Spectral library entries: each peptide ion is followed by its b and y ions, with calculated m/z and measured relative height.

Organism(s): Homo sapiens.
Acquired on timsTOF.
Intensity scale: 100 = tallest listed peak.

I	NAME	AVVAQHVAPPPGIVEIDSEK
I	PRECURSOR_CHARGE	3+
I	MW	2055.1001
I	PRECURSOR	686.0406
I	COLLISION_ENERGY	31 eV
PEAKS
341.218  33% b_4
363.187  24% y_3
388.724  29% b_8^2+
437.251  57% b_9^2+
469.277  24% b_5
478.214  19% y_4
485.777  10% b_10^2+
534.303  26% b_11^2+
543.787  28% y_10^2+
562.814  34% b_12^2+
591.298  11% y_5
592.314  32% y_11^2+
606.336  36% b_6
619.356  63% b_13^2+
640.840  100% y_12^2+
668.890  51% b_14^2+
676.359  26% y_13^2+
705.404  10% b_7
720.341  14% y_6
733.412  10% b_15^2+
776.441  46% b_8
819.409  34% y_7
858.452  27% y_16^2+
873.494  26% b_9
893.970  22% y_17^2+
932.494  28% y_8
943.505  32% y_18^2+
970.547  15% b_10
989.515  36% y_9
1086.568  31% y_10
1124.621  14% b_12
1183.620  16% y_11
1237.705  13% b_13
1280.673  11% y_12

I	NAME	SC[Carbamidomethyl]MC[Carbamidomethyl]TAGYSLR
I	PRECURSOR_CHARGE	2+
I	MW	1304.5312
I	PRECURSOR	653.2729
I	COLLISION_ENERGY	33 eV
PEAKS
248.070  86% b_2
288.203  47% y_2
375.235  19% y_3
379.110  25% b_3
538.298  25% y_4
539.141  13% b_4
595.320  64% y_5
640.189  26% b_5
666.357  100% y_6
711.226  23% b_6
767.405  37% y_7
768.247  21% b_7
927.435  37% y_8
931.311  40% b_8
1058.476  44% y_9

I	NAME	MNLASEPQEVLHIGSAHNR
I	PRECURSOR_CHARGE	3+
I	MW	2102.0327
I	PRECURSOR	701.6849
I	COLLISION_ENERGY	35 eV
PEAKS
246.091  30% b_2
289.162  7% y_2
359.175  58% b_3
426.221  23% y_3
430.212  20% b_4
446.231  17% y_8^2+
497.258  16% y_4
502.773  10% y_9^2+
517.244  7% b_5
552.307  11% y_10^2+
584.290  45% y_5
616.828  20% y_11^2+
641.311  53% y_6
646.286  9% b_6
675.330  11% b_12^2+
680.858  18% y_12^2+
729.384  92% y_13^2+
743.339  16% b_7
754.395  28% y_7
793.905  23% y_14^2+
837.421  74% y_15^2+
839.417  15% b_16^2+
872.940  100% y_16^2+
891.454  20% y_8
929.482  45% y_17^2+
986.503  28% y_18^2+
1000.440  9% b_9
1004.538  19% y_9
1103.607  16% y_10
1232.649  9% y_11
1457.761  9% y_13

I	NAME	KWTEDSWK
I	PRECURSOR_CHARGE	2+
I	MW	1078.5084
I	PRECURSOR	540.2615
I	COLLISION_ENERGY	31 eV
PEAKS
315.182  53% b_2
333.192  84% y_2
420.224  84% y_3
535.251  82% y_4
660.299  100% b_5
664.294  56% y_5
747.331  59% b_6
765.341  60% y_6
951.421  87% y_7

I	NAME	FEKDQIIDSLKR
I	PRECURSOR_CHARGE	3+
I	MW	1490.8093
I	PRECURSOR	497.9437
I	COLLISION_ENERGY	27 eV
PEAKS
252.169  72% y_4^2+
366.224  100% y_6^2+
381.195  69% b_6^2+
416.298  36% y_3
503.330  44% y_4
520.240  30% b_4
544.309  79% y_9^2+
608.356  45% y_10^2+
618.357  69% y_5
648.299  39% b_5
672.878  56% y_11^2+
731.441  34% y_6
761.383  49% b_6
844.525  25% y_7
972.584  28% y_8
1087.611  16% y_9

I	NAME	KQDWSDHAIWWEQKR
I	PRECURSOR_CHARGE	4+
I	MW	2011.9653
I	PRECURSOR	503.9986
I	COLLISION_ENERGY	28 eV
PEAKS
257.161  64% b_2
303.214  70% y_2
372.188  78% b_3
373.701  67% y_5^2+
431.272  62% y_3
449.196  90% b_7^2+
466.741  62% y_6^2+
484.715  74% b_8^2+
523.283  77% y_7^2+
541.257  32% b_9^2+
558.801  85% y_8^2+
560.315  64% y_4
634.296  42% b_10^2+
727.336  58% b_11^2+
728.360  100% y_11^2+
746.394  54% y_5
760.326  35% b_6
821.400  48% y_12^2+
897.385  64% b_7
932.474  57% y_6
968.422  42% b_8
1045.558  45% y_7
1081.506  71% b_9
1116.595  25% y_8

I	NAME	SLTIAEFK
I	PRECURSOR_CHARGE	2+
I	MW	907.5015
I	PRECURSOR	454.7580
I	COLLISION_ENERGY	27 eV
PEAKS
294.181  49% y_2
302.171  100% b_3
423.224  82% y_3
494.261  90% y_4
607.345  68% y_5
708.393  91% y_6
762.403  99% b_7
821.477  56% y_7

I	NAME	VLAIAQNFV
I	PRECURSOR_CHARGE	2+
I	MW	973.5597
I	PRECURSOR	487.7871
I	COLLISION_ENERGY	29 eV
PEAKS
265.155  54% y_2
284.197  30% b_3
379.198  68% y_3
397.281  72% b_4
468.318  75% b_5
507.256  23% y_4
578.293  30% y_5
596.377  100% b_6
691.377  26% y_6
710.420  77% b_7
762.414  35% y_7
857.488  79% b_8

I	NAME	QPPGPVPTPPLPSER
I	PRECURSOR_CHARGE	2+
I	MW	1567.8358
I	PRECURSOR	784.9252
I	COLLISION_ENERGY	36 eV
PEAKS
226.119  33% b_2
323.171  21% b_3
488.246  37% y_4
576.314  51% b_6
673.367  65% b_7
698.383  19% y_6
774.414  43% b_8
795.436  100% y_7
896.484  33% y_8
993.536  38% y_9
1081.604  24% b_11
1189.658  35% y_11
1343.732  23% y_13
1394.731  23% b_14

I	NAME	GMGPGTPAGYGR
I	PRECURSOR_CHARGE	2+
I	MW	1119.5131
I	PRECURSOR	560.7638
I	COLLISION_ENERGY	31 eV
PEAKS
189.069  5% b_2
246.091  6% b_3
343.143  4% b_4
395.204  7% y_3
400.165  3% b_5
452.225  5% y_4
501.213  4% b_6
523.262  6% y_5
598.265  3% b_7
620.315  100% y_6
721.363  4% y_7
726.324  4% b_9
778.384  14% y_8
875.437  16% y_9
889.387  4% b_10
932.458  11% y_10
1063.499  2% y_11

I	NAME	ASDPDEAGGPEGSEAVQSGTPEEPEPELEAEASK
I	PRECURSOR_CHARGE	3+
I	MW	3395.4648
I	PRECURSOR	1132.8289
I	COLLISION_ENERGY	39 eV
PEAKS
486.183  38% b_5
600.293  54% y_11^2+
615.226  44% b_6
686.263  38% b_7
777.862  53% y_14^2+
800.306  39% b_9
828.386  100% y_15^2+
900.413  41% y_17^2+
964.442  66% y_18^2+
973.484  52% y_9
1026.401  40% b_11
1049.495  44% y_20^2+
1199.579  28% y_11
1328.622  31% y_12
1554.717  28% y_14
1597.661  21% b_17